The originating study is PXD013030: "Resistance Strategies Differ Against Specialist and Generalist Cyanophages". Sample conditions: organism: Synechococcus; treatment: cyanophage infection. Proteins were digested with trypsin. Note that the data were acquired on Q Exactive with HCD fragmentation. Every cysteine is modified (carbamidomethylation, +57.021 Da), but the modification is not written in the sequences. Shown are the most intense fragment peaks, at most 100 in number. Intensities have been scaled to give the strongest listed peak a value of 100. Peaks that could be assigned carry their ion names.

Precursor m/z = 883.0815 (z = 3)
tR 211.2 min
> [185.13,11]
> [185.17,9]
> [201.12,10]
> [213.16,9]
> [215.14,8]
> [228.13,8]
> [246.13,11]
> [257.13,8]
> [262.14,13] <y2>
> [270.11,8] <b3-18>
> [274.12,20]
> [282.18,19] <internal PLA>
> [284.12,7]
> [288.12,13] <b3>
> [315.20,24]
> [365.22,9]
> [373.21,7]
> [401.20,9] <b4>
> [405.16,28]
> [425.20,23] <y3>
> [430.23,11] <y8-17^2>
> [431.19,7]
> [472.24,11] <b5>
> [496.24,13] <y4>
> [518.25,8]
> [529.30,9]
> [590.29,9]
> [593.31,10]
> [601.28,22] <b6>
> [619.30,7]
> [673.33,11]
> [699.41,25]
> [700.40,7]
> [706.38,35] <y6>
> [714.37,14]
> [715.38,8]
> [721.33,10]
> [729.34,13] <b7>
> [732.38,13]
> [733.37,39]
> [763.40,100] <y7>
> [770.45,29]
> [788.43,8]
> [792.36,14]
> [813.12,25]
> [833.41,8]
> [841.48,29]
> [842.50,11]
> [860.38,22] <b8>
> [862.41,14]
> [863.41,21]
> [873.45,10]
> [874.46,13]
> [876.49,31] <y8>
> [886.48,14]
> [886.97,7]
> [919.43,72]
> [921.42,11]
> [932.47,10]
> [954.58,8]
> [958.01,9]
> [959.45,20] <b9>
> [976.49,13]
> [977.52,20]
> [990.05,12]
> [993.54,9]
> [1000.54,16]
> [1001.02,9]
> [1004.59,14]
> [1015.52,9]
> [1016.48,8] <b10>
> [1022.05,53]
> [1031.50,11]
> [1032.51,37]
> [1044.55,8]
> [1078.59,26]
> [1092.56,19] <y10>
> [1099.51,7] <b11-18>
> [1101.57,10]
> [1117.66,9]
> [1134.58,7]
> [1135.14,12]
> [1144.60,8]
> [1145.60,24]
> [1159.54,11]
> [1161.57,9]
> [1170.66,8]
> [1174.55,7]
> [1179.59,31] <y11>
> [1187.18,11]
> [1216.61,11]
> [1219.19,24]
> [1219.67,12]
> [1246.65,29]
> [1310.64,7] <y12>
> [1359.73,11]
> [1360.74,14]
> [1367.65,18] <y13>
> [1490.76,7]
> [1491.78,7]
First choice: ATDLAEQMVGTYGMSDTLGPLAYDK, probability 99%
Molecular formula: C114H179N27O41S2 | Monoisotopic mass: 2646.2193 Da | Mass error: +1.3 ppm | Intensity explained: 29% | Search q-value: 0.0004 | Measured neutral mass: 2646.223 Da | Residues the ladder does not order: A1-D3, T11-Y12, D16-T17, P20-L21, D24-K25
Likely interfering peptide: CLMLTLLGEPEQGFR, 2+, precursor 882.45. Ions: 274.12 b2, 405.16 b3, 518.25 b4, 619.30 b5, 732.38 b6, 733.37 y6, 862.41 y7, 919.43 y8, 1032.51 y9, 1145.60 y10, 1246.65 y11, 1359.73 y12, 1490.76 y13